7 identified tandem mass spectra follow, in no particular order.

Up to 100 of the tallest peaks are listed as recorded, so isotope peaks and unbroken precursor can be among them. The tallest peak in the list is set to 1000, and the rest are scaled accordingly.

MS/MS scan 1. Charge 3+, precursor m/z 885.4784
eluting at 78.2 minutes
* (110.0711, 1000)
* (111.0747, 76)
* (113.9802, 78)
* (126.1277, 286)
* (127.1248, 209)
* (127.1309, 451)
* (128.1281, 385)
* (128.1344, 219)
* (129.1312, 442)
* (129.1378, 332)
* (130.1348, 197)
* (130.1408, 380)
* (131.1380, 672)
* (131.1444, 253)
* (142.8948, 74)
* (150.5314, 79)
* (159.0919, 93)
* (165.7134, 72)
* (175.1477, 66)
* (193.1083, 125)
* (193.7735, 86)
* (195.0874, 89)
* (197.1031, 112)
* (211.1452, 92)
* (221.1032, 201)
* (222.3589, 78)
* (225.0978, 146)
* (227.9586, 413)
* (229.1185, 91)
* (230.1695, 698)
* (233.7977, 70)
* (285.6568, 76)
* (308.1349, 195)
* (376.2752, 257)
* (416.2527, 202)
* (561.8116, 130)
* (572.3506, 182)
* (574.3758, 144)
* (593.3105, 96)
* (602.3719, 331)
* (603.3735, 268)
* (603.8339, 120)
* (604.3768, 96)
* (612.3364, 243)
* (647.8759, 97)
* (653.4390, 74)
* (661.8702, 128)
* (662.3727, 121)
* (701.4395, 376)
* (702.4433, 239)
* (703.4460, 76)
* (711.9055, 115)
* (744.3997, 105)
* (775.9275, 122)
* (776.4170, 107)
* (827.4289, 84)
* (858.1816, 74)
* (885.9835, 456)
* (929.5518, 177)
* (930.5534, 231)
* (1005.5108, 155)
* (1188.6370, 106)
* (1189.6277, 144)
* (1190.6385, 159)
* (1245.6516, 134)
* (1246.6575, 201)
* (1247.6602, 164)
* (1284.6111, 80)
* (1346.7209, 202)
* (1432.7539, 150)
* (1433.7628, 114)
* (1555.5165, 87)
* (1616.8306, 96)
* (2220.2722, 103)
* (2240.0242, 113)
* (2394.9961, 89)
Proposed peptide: (+229.16)-EK(+229.16)DFSGTVVEVFNGDAINVR
Match probability: 0.90
Backbone bonds with an ion: 8 of 19
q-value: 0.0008
Protein's organism: Drosophila melanogaster
Peak annotations: [(126.1277, "reporter ion"), (127.1248, "reporter ion"), (127.1309, "reporter ion"), (128.1281, "reporter ion"), (128.1344, "reporter ion"), (129.1312, "reporter ion"), (129.1378, "reporter ion"), (130.1348, "reporter ion"), (130.1408, "reporter ion"), (131.1380, "reporter ion"), (131.1444, "reporter ion"), (230.1695, "intact tag"), (416.2527, "b3++"), (561.8116, "b6++"), (572.3506, "y5+"), (612.3364, "b7++"), (661.8702, "b8++"), (662.3727, "b8++ M+1"), (744.3997, "y7+"), (775.9275, "b10++"), (1005.5108, "y9+")]

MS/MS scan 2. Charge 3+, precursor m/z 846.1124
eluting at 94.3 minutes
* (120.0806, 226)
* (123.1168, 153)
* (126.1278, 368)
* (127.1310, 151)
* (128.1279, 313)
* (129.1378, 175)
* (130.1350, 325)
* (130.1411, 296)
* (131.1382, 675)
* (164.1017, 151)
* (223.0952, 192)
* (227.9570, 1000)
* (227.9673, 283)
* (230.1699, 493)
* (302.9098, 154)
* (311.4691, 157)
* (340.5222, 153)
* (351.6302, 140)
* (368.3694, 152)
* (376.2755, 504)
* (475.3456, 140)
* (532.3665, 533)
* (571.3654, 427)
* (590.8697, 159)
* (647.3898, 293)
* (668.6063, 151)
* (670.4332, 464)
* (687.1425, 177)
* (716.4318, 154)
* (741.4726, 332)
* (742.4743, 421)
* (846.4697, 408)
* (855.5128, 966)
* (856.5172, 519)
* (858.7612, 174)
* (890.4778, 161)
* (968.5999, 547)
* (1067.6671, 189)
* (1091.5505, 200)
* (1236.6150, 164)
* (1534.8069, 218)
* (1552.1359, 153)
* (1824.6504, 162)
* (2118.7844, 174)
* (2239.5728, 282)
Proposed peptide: (+229.16)-LVEVANLVC(+57.02)SMSNNEDGVK(+229.16)
Match probability: 0.99
Backbone bonds with an ion: 12 of 18
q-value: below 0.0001
Peak annotations: [(126.1278, "reporter ion"), (127.1310, "reporter ion"), (128.1279, "reporter ion"), (129.1378, "reporter ion"), (130.1350, "reporter ion"), (130.1411, "reporter ion"), (131.1382, "reporter ion"), (230.1699, "intact tag"), (376.2755, "y1+"), (475.3456, "y2+"), (532.3665, "y3+"), (571.3654, "b3+"), (647.3898, "y4+"), (670.4332, "b4+"), (741.4726, "b5+"), (855.5128, "b6+"), (856.5172, "b6+ M+1"), (890.4778, "y6+"), (968.5999, "b7+"), (1067.6671, "b8+"), (1091.5505, "y8+")]

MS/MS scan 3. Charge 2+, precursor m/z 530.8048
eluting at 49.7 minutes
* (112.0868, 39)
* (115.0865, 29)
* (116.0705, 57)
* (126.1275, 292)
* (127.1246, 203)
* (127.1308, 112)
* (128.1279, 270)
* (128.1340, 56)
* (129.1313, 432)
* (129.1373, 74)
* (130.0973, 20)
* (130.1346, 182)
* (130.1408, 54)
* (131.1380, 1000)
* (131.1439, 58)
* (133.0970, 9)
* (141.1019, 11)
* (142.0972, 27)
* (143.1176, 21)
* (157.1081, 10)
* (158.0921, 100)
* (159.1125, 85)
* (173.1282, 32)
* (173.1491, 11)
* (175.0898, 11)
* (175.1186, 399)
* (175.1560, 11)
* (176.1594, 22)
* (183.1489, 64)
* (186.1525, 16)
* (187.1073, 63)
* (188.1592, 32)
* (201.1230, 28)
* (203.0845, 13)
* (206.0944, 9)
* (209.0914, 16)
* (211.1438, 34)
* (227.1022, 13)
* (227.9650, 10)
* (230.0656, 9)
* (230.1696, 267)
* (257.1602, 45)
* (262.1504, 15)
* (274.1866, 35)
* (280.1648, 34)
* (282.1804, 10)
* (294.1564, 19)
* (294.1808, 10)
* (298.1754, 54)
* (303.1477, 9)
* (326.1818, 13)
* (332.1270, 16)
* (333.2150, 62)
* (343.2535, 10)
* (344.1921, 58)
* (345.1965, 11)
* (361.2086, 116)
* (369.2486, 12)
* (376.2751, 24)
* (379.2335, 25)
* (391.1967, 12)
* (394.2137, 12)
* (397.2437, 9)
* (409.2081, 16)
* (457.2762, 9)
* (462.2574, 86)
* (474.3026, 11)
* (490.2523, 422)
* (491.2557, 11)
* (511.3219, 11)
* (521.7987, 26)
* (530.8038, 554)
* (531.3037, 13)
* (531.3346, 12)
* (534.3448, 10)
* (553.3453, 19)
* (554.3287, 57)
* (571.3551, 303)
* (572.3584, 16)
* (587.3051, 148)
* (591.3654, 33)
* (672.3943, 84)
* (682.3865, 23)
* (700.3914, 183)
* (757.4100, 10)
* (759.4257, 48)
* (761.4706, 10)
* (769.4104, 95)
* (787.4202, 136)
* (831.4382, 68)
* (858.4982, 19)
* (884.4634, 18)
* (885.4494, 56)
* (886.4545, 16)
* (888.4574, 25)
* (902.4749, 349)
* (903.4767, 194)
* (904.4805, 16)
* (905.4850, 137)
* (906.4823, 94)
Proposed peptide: (+229.16)-MEPISVR
Match probability: 0.99
Backbone bonds with an ion: 6 of 6
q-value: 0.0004
Protein's organism: Drosophila melanogaster
Peak annotations: [(112.0868, "imm. R-NH3"), (126.1275, "reporter ion"), (127.1246, "reporter ion"), (127.1308, "reporter ion"), (128.1279, "reporter ion"), (128.1340, "reporter ion"), (129.1313, "reporter ion"), (129.1373, "reporter ion"), (130.1346, "reporter ion"), (130.1408, "reporter ion"), (131.1380, "reporter ion"), (131.1439, "reporter ion"), (157.1081, "y1-H2O+"), (158.0921, "y1-NH3+"), (159.1125, "internal SV-CO"), (173.1282, "internal IS-CO"), (175.1186, "y1+"), (183.1489, "internal PI-CO"), (187.1073, "internal SV"), (201.1230, "internal IS"), (209.0914, "internal EP-H2O"), (211.1438, "internal PI"), (227.1022, "internal EP"), (230.1696, "intact tag"), (257.1602, "y2-NH3+"), (274.1866, "y2+"), (280.1648, "internal PIS-H2O"), (298.1754, "internal PIS"), (333.2150, "a1+"), (344.1921, "y3-NH3+"), (345.1965, "y3-NH3+ M+1"), (361.2086, "b1+"), (397.2437, "internal PISV"), (457.2762, "y4-NH3+"), (462.2574, "a2+"), (474.3026, "y4+"), (490.2523, "b2+"), (491.2557, "b2+ M+1"), (521.7987, "prec-H2O++"), (530.8038, "prec++"), (531.3037, "prec++ M+1"), (553.3453, "y5-H2O+"), (554.3287, "y5-NH3+"), (571.3551, "y5+"), (572.3584, "y5+ M+1"), (587.3051, "b3+"), (672.3943, "a4+"), (700.3914, "b4+"), (759.4257, "a5+"), (769.4104, "b5-H2O+"), (787.4202, "b5+")]

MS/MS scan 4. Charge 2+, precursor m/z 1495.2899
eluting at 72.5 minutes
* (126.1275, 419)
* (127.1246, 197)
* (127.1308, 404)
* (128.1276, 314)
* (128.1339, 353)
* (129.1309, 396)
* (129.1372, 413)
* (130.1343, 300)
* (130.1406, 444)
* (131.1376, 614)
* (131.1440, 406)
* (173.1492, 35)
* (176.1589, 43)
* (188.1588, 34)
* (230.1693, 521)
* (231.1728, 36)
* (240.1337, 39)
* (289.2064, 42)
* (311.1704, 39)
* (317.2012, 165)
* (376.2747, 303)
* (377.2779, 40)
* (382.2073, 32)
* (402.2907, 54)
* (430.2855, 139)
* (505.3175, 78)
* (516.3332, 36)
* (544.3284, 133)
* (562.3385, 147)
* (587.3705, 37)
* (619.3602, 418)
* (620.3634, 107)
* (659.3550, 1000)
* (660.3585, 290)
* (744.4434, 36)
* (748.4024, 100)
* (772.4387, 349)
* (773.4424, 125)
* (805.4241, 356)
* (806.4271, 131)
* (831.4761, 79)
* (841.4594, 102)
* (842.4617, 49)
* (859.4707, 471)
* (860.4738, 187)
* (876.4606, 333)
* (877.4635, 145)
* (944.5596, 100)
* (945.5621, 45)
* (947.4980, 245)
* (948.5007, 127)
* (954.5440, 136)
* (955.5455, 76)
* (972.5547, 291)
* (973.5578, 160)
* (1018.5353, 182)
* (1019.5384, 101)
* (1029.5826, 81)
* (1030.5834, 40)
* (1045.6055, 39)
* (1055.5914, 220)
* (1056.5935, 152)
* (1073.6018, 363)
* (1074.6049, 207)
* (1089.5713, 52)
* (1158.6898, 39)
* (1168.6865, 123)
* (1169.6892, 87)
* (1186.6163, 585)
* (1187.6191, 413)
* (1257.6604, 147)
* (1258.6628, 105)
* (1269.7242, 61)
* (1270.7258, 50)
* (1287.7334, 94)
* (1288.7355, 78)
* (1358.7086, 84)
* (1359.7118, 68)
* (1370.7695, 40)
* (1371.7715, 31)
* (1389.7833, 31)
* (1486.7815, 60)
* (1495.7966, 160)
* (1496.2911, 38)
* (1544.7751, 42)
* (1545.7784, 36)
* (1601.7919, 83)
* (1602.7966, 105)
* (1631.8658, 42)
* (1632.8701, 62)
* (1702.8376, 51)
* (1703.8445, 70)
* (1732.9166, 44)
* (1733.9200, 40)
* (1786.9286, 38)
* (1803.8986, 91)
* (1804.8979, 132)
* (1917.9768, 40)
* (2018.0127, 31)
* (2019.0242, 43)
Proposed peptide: (+229.16)-SLNDLSLTITTGGETAPAAAAGEGGEK(+229.16)
Match probability: 0.99
Backbone bonds with an ion: 25 of 26
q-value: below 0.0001
Protein's organism: Drosophila melanogaster
Peak annotations: [(126.1275, "reporter ion"), (127.1246, "reporter ion"), (127.1308, "reporter ion"), (128.1276, "reporter ion"), (128.1339, "reporter ion"), (129.1309, "reporter ion"), (129.1372, "reporter ion"), (130.1343, "reporter ion"), (130.1406, "reporter ion"), (131.1376, "reporter ion"), (131.1440, "reporter ion"), (230.1693, "intact tag"), (231.1728, "intact tag M+1"), (240.1337, "internal APA"), (289.2064, "a1+"), (311.1704, "internal APAA"), (317.2012, "b1+"), (376.2747, "y1+"), (377.2779, "y1+ M+1"), (382.2073, "internal PAAAA"), (402.2907, "a2+"), (430.2855, "b2+"), (505.3175, "y2+"), (516.3332, "a3+"), (544.3284, "b3+"), (562.3385, "y3+"), (619.3602, "y4+"), (620.3634, "y4+ M+1"), (659.3550, "b4+"), (660.3585, "b4+ M+1"), (744.4434, "a5+"), (748.4024, "y5+"), (772.4387, "b5+"), (773.4424, "b5+ M+1"), (805.4241, "y6+"), (806.4271, "y6+ M+1"), (831.4761, "a6+"), (841.4594, "b6-H2O+"), (842.4617, "b6-H2O+ M+1"), (859.4707, "b6+"), (860.4738, "b6+ M+1"), (876.4606, "y7+"), (877.4635, "y7+ M+1"), (944.5596, "a7+"), (945.5621, "a7+ M+1"), (947.4980, "y8+"), (948.5007, "y8+ M+1"), (954.5440, "b7-H2O+"), (955.5455, "b7-H2O+ M+1"), (972.5547, "b7+"), (973.5578, "b7+ M+1"), (1018.5353, "y9+"), (1019.5384, "y9+ M+1"), (1045.6055, "a8+"), (1055.5914, "b8-H2O+"), (1056.5935, "b8-H2O+ M+1"), (1073.6018, "b8+"), (1074.6049, "b8+ M+1"), (1089.5713, "y10+"), (1186.6163, "y11+"), (1187.6191, "y11+ M+1"), (1257.6604, "y12+"), (1258.6628, "y12+ M+1"), (1269.7242, "b10-H2O+"), (1270.7258, "b10-H2O+ M+1"), (1287.7334, "b10+"), (1288.7355, "b10+ M+1"), (1358.7086, "y13+"), (1359.7118, "y13+ M+1"), (1370.7695, "b11-H2O+"), (1371.7715, "b11-H2O+ M+1"), (1486.7815, "prec-NH3++"), (1544.7751, "y15+"), (1545.7784, "y15+ M+1"), (1601.7919, "y16+"), (1602.7966, "y16+ M+1"), (1631.8658, "b14+"), (1632.8701, "b14+ M+1"), (1702.8376, "y17+"), (1703.8445, "y17+ M+1"), (1732.9166, "b15+"), (1733.9200, "b15+ M+1"), (1786.9286, "b16-NH3+"), (1803.8986, "y18+"), (1804.8979, "y18+ M+1"), (2018.0127, "y20+"), (2019.0242, "y20+ M+1")]

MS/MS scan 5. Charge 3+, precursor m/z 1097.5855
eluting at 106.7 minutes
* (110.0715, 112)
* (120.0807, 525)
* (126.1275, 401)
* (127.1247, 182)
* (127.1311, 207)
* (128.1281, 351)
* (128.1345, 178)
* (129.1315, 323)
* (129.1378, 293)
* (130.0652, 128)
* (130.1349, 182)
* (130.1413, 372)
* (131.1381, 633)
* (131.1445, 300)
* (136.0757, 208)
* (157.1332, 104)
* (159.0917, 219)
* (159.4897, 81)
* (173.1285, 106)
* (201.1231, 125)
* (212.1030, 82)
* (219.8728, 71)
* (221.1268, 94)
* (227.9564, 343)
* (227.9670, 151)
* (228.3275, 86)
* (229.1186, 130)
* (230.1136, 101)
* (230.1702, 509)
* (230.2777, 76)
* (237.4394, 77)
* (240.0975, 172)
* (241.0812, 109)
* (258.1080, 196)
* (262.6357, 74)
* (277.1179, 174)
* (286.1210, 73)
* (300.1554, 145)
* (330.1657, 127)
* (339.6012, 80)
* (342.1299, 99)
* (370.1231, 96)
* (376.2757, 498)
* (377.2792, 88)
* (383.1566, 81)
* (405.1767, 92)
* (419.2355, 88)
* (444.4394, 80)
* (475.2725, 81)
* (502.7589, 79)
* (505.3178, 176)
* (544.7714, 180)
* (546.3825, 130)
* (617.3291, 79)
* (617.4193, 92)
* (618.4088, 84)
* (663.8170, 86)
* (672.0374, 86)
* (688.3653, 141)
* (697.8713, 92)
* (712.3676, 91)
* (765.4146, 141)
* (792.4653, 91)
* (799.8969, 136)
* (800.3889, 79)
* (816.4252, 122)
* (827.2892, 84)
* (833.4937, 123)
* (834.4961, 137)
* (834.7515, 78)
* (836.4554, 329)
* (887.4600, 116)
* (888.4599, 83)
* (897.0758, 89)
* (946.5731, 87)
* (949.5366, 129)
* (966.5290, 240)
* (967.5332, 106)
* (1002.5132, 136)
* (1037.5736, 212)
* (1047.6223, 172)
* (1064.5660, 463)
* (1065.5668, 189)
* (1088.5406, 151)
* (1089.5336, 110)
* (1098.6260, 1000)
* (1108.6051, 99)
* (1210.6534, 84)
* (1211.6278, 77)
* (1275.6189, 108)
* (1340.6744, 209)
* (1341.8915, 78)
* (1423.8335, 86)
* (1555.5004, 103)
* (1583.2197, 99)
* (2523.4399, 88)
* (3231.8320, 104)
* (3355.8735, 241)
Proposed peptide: (+229.16)-QC(+57.02)VAQANSWSLEELALDVTITDAGLK(+229.16)
Match probability: 0.90
Backbone bonds with an ion: 11 of 25
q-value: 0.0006
Protein's organism: Drosophila melanogaster
Peak annotations: [(126.1275, "reporter ion"), (127.1247, "reporter ion"), (127.1311, "reporter ion"), (128.1281, "reporter ion"), (128.1345, "reporter ion"), (129.1315, "reporter ion"), (129.1378, "reporter ion"), (130.1349, "reporter ion"), (130.1413, "reporter ion"), (131.1381, "reporter ion"), (131.1445, "reporter ion"), (159.0917, "imm. W"), (230.1702, "intact tag"), (376.2757, "y1+"), (377.2792, "y1+ M+1"), (546.3825, "y3+"), (617.3291, "b3+"), (617.4193, "y4+"), (688.3653, "b4+"), (816.4252, "b5+"), (833.4937, "y6+"), (887.4600, "b6+"), (888.4599, "b6+ M+1"), (946.5731, "y7+"), (1047.6223, "y8+"), (1088.5406, "b8+")]

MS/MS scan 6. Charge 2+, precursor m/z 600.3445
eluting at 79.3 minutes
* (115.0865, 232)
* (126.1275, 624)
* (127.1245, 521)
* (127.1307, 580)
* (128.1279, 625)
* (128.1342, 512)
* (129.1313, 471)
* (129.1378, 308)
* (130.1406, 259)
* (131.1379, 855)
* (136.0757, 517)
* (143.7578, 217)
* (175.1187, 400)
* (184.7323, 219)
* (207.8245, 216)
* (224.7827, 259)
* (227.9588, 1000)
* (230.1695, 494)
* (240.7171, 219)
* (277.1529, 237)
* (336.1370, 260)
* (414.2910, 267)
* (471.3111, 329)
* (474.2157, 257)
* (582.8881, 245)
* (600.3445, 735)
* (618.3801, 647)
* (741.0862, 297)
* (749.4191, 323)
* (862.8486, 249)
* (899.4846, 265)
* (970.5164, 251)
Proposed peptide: (+229.16)-ALGFMYLR
Match probability: 0.99
Backbone bonds with an ion: 6 of 7
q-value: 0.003
Peak annotations: [(126.1275, "reporter ion"), (127.1245, "reporter ion"), (127.1307, "reporter ion"), (128.1279, "reporter ion"), (128.1342, "reporter ion"), (129.1313, "reporter ion"), (129.1378, "reporter ion"), (130.1406, "reporter ion"), (131.1379, "reporter ion"), (136.0757, "imm. Y"), (175.1187, "y1+"), (230.1695, "intact tag"), (336.1370, "internal GFM"), (414.2910, "b2+"), (471.3111, "b3+"), (600.3445, "prec++"), (618.3801, "b4+"), (749.4191, "b5+"), (899.4846, "y7+")]

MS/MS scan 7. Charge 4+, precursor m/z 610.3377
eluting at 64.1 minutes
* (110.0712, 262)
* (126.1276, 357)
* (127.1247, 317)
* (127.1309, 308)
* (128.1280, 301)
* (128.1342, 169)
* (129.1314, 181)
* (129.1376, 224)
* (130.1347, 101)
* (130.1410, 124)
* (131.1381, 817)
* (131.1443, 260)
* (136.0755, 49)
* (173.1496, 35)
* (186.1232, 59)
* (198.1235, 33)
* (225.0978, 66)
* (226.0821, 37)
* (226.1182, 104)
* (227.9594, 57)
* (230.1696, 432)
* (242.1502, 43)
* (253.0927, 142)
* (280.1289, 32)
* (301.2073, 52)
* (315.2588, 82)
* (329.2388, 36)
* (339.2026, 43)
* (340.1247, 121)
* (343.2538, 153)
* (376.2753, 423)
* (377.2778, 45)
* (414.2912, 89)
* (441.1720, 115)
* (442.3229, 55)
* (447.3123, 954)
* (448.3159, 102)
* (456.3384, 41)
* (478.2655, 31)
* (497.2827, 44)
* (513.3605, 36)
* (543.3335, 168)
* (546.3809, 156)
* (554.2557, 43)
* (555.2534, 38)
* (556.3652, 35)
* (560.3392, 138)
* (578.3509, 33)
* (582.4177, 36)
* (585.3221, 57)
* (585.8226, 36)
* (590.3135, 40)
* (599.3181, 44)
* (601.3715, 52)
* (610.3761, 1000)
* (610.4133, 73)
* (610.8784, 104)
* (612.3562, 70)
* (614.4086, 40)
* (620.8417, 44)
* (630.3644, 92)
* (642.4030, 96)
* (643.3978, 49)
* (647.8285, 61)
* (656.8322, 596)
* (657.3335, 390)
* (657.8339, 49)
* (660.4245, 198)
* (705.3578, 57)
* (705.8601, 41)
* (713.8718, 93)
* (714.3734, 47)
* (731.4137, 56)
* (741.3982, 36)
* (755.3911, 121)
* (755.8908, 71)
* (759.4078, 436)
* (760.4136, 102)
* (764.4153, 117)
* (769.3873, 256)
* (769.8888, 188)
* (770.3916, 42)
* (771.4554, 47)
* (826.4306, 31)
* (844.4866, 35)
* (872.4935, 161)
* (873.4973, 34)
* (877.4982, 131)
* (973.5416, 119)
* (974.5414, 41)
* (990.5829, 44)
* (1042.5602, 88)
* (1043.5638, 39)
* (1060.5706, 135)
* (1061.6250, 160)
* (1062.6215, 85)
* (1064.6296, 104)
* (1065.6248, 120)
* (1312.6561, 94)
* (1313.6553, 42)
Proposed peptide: (+229.16)-ALESEITSHDPQLQNVAK(+229.16)
Match probability: 0.99
Backbone bonds with an ion: 16 of 17
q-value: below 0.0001
Protein's organism: Drosophila melanogaster
Peak annotations: [(110.0712, "imm. H"), (126.1276, "reporter ion"), (127.1247, "reporter ion"), (127.1309, "reporter ion"), (128.1280, "reporter ion"), (128.1342, "reporter ion"), (129.1314, "reporter ion"), (129.1376, "reporter ion"), (130.1347, "reporter ion"), (130.1410, "reporter ion"), (131.1381, "reporter ion"), (131.1443, "reporter ion"), (198.1235, "internal PQ-CO"), (225.0978, "internal SH"), (226.1182, "internal PQ"), (230.1696, "intact tag"), (242.1502, "internal QL"), (253.0927, "internal HD"), (301.2073, "b1+"), (339.2026, "internal PQL"), (340.1247, "internal SHD"), (376.2753, "y1+"), (377.2778, "y1+ M+1"), (414.2912, "b2+"), (441.1720, "internal TSHD"), (447.3123, "y2+"), (448.3159, "y2+ M+1"), (543.3335, "b3+"), (546.3809, "y3+"), (590.3135, "b9-H2O++"), (599.3181, "b9++"), (612.3562, "b4-H2O+"), (630.3644, "b4+"), (643.3978, "y4-NH3+"), (647.8285, "b10-H2O++"), (656.8322, "b10++"), (657.3335, "b10++ M+1"), (657.8339, "b10++ M+2"), (660.4245, "y4+"), (705.3578, "b11++"), (705.8601, "b11++ M+1"), (731.4137, "a5+"), (741.3982, "b5-H2O+"), (759.4078, "b5+"), (760.4136, "b5+ M+1"), (769.3873, "b12++"), (769.8888, "b12++ M+1"), (770.3916, "b12++ M+2"), (771.4554, "y5-NH3+"), (872.4935, "b6+"), (873.4973, "b6+ M+1"), (973.5416, "b7+"), (974.5414, "b7+ M+1"), (1042.5602, "b8-H2O+"), (1043.5638, "b8-H2O+ M+1"), (1060.5706, "b8+"), (1312.6561, "b10+"), (1313.6553, "b10+ M+1")]

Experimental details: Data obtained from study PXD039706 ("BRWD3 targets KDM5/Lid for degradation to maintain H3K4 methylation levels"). Species of origin: Drosophila melanogaster. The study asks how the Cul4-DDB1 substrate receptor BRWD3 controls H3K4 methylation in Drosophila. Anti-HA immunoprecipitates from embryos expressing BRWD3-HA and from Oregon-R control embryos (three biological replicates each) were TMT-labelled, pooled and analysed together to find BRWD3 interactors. 18-24 h embryos lysed in NP40 buffer; anti-HA magnetic bead IP; methanol/chloroform precipitation, trypsin digestion, TMT10plex labelling, pooled; MudPIT (C18/SCX) nanoLC-MS/MS with data-dependent HCD on Orbitrap. Recorded for this sample: material: embryos; time: 18-24 h after egg laying; extract: anti-HA immunoprecipitation; mixed conditions: BRWD3-HA IP and Oregon-R control IP, 3 replicates each. Peptides were produced with trypsin as the protease. Data were collected with HCD fragmentation on Orbitrap Fusion.